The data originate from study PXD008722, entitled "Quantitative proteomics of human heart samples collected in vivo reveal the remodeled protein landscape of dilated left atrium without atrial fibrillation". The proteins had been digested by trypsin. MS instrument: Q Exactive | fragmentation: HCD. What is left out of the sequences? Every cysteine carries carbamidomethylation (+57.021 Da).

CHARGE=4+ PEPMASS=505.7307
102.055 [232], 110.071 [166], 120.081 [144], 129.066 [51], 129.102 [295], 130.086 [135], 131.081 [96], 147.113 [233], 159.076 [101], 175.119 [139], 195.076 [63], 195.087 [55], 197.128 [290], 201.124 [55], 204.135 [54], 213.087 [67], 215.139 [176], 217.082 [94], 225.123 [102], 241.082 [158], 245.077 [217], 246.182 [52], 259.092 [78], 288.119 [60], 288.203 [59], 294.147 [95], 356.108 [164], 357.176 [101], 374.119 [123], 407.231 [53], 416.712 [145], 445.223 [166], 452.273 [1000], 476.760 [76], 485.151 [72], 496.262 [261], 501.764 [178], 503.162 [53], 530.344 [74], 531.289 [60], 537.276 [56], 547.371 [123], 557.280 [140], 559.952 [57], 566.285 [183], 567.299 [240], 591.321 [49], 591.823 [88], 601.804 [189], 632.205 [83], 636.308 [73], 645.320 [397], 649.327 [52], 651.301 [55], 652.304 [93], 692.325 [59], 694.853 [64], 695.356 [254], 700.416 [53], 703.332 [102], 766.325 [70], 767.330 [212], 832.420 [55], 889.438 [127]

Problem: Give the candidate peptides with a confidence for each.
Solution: EEDEEVSAELGHQAPSHR
Reliability: high

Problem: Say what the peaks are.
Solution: 102.06 a(1), 110.07 imm(H), 131.08 internal SA-CO, 159.08 internal SA, 175.12 y(1), 195.09 internal GH, 217.08 internal ED-CO, 241.08 b(2)-H2O, 245.08 internal ED, 259.09 b(2), 288.12 internal SAE, 356.11 b(3)-H2O, 374.12 b(3), 416.71 y(7)^2, 445.22 y(8)^2, 485.15 b(4)-H2O, 496.26 y(4), 501.76 y(9)^2, 503.16 b(4), 557.28 y(10)-H2O^2, 566.29 y(10)^2, 567.30 y(5), 601.80 y(11)^2, 632.21 b(5), 645.32 y(12)^2, 694.85 y(13)^2, 695.36 y(6), 832.42 y(7), 889.44 y(8)

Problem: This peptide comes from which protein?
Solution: Sarcoplasmic reticulum histidine-rich calcium-binding protein (HRC, P23327), residues 425 to 442.

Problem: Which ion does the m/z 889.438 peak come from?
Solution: The peak at m/z 889.438 comes from y(8), that is, the last 8 residues (GHQAPSHR), charge 1+.

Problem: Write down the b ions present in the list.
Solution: b2, b3, b4 and b5.